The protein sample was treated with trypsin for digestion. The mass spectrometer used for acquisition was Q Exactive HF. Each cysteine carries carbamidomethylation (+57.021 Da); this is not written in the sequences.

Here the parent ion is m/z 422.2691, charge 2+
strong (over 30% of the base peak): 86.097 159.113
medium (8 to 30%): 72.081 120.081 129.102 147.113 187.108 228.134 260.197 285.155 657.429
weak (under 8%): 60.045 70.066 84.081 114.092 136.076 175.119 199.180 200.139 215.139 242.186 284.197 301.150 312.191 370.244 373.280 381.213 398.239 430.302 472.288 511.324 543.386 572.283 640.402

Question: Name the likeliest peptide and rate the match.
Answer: SVNLGILK, 99%

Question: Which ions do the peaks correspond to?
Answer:
y1	147.113
y2	260.197
y3	373.280
y4	430.302
y5	543.386
y6	657.429
b2	187.108
b3	301.150
y1-H2O	129.102
y2-H2O	242.186
y6-NH3	640.402
a1	60.045
a2	159.113
internal NL-CO	200.139
internal NL	228.134
internal LGI	284.197
internal NLG	285.155
internal NLGI	398.239
immonium V	72.081
immonium K-NH3	84.081
immonium L/I	86.097

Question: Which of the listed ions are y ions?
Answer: y1, y2, y3, y4, y5 and y6.

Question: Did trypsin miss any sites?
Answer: None.

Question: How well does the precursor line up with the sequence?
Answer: The calculated m/z comes out at 422.2686, for an error of +1.3 ppm.